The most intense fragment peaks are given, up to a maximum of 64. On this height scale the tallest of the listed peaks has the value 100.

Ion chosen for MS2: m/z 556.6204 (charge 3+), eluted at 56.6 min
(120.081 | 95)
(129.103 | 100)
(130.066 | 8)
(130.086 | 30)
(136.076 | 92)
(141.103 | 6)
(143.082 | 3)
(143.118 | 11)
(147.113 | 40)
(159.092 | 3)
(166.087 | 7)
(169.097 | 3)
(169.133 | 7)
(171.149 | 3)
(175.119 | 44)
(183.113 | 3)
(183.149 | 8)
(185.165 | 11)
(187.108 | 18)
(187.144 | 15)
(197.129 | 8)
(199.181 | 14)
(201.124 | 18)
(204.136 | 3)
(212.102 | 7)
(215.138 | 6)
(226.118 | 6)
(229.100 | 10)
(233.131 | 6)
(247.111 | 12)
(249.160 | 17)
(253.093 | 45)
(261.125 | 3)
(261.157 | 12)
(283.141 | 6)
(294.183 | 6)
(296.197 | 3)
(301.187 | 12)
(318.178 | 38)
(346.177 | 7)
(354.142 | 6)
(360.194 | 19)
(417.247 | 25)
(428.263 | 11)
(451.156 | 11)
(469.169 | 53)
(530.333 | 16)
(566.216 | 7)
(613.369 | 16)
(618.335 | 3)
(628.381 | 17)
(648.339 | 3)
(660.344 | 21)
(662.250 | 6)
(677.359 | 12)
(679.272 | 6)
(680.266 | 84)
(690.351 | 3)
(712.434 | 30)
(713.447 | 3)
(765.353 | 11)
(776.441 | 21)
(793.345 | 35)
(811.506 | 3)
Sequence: DHTDPNIVVM[Oxidation]LVGNK
ID confidence: confident, 99%
Elemental formula: C71H118N20O24S | Monoisotopic mass: 1666.8349 Da | Error: +2.7 ppm | Protein: Ras-related protein RABA1d (RABA1D, Q9SN35) | Position in protein: 113-127 | Species: Arabidopsis thaliana | Measured neutral mass: 1666.839 Da | Order not shown by the fragments: D1-H2
What each peak is: y1-18 at 129.103, y1-17 at 130.086, y1 at 147.113, b2 at 253.093, y2 at 261.157, y3 at 318.178, int(VVM[Oxidation]) at 346.177, b3 at 354.142, int(VM[Oxidation]L) at 360.194, y4 at 417.247, b4-18 at 451.156, b4 at 469.169, y5 at 530.333, b5 at 566.216, y6-64 at 613.369, y6-17 at 660.344, b6-18 at 662.250, y6 at 677.359, b6 at 680.266, y7-64 at 712.434, a7 at 765.353, y7 at 776.441, b7 at 793.345, y8-64 at 811.506

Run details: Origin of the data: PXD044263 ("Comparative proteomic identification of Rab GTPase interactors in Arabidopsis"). Taxon: Arabidopsis thaliana. Recorded for this sample: strain: Col-0; material: roots; treatment: naphthyl acetic acid; dose: 5 µM; time: 3 days after treatment (17 days growth); medium: 0.3x Murashige and Skoog, 1% sucrose, liquid; extract: anti-GFP co-immunoprecipitation of crosslinked microsomes. The digesting enzyme was trypsin. Instrument of acquisition: Q Exactive.